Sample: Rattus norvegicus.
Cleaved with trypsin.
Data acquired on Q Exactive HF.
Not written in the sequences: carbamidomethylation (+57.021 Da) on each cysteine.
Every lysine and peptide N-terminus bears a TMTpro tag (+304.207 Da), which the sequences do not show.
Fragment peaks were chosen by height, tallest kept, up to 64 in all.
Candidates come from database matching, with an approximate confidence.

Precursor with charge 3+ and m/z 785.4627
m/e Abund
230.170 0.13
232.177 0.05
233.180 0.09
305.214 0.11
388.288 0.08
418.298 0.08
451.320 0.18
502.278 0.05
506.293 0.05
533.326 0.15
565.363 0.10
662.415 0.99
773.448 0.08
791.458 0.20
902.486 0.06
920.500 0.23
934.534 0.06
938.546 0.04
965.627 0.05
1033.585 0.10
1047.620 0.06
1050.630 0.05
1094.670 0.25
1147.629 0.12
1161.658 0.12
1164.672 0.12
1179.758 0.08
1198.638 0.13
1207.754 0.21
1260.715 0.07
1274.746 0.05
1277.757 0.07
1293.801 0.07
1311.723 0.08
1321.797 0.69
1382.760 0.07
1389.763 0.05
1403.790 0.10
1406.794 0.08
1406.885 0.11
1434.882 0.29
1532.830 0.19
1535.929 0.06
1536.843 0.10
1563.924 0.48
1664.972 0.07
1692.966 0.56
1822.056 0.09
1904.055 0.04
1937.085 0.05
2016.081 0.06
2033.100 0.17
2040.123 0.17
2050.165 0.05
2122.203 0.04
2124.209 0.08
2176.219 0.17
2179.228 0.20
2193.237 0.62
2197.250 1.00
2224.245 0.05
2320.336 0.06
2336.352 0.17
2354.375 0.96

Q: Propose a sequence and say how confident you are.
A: LDKELNIEEPNK [confident, 99%]

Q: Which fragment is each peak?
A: 305.21 is tag ion | 418.30 is b1 | 451.32 is y1 | 533.33 is b2 | 565.36 is y2 | 662.42 is y3 | 773.45 is y4-H2O | 791.46 is y4 | 902.49 is y5-H2O | 920.50 is y5 | 965.63 is b3 | 1033.59 is y6 | 1094.67 is b4 | 1147.63 is y7 | 1179.76 is a5 | 1207.75 is b5 | 1260.72 is y8 | 1293.80 is a6 | 1321.80 is b6 | 1389.76 is y9 | 1406.89 is a7 | 1434.88 is b7 | 1535.93 is a8 | 1563.92 is b8 | 1664.97 is a9 | 1692.97 is b9 | 1822.06 is y10 | 1904.06 is b11 | 1937.09 is y11 | 2354.38 is parent

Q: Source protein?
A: Microtubule-associated protein (Map4, A0A8I5ZRQ1), residues 88 to 99.

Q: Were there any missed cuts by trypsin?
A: 1, C-terminal to K3.

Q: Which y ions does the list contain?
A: y1, y2, y3, y4, y5, y6, y7, y8, y9, y10 and y11.

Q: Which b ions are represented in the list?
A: b1, b2, b3, b4, b5, b6, b7, b8, b9 and b11.